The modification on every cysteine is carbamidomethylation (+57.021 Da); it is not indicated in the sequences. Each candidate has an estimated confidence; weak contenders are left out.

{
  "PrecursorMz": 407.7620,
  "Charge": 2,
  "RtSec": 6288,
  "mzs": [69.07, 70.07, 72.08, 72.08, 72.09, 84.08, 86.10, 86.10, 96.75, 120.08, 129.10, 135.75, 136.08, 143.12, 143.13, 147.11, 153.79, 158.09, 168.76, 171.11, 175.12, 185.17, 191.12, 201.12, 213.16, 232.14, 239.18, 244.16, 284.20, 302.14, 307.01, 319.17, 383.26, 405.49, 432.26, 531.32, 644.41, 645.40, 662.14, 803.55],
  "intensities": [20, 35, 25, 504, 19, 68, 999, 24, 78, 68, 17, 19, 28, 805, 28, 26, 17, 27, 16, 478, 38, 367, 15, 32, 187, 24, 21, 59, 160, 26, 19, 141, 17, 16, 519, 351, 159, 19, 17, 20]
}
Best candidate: AVIVLSGR (secure)
PTMs: none
Molecular formula: C36H67N11O10
Mass error: +2.7 ppm
Backbone bonds with an ion: 6 of 7
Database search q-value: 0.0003
Measured neutral mass: 813.509 Da
Stretches of unproven order: A1-V2
Ions assigned: 86.10 (imm. L/I), 143.12 (a2), 432.26 (y4), 72.08 (imm. V), 171.11 (b2), 185.17 (VI-CO internal), 531.32 (y5), 213.16 (VI internal), 284.20 (b3), 644.41 (y6), 319.17 (y3), 175.12 (y1), 201.12 (LS internal), 158.09 (y1-NH3), 302.14 (y3-NH3), 232.14 (y2), 383.26 (b4)

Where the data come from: Derived from Trichoplax sp. H2. Digestion: trypsin. How were the spectra acquired? On Q Exactive, using HCD.